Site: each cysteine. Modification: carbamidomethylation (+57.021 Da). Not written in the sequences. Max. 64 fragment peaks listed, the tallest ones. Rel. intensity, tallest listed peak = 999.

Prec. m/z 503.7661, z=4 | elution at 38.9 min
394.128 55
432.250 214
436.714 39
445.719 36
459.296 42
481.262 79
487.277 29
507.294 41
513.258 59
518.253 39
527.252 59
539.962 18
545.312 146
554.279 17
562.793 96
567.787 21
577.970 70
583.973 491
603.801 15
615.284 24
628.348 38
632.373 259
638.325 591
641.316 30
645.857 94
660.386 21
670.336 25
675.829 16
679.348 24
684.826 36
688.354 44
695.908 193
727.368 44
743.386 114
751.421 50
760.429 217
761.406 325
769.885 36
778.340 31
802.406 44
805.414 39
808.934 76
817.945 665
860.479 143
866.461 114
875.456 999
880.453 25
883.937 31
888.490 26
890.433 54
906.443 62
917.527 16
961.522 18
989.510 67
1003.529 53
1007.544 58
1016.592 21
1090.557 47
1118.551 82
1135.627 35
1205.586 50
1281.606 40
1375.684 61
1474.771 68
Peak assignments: y4 432.250; y6 +SL 632.373; y7 +E 761.406; y8 +V 860.479; y9 +F 1007.544; y10 +K 1135.627; y12++ +VR 695.908; y13++ +E 760.429; y13+++ 507.294; y14++ +D 817.945; y15++ +D 875.456; y15+++ 583.973; y16+++ +Y 638.325; y7-H2O 743.386; y13-H2O++ 751.421; y14-H2O++ 808.934; y15-H2O++ 866.461; b9-H2O++ 567.787; int YDD 394.128
Possible peptides:
#1 VYDDEVRKFVESLGVEK, near certain, 99%
Modified residues: none
Elemental formula: C90H142N22O30
Intensity explained: 70%
Backbone bonds with an ion: 11 of 16
Neutral mass: 2011.035 Da

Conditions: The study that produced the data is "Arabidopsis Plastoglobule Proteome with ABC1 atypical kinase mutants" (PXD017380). Source organism: Arabidopsis thaliana. Experimental condition: strain: Col-0; time: 2.5 weeks growth; medium: soil, 16 hour photoperiod. Proteolytic enzyme: trypsin. Recorded on Q Exactive.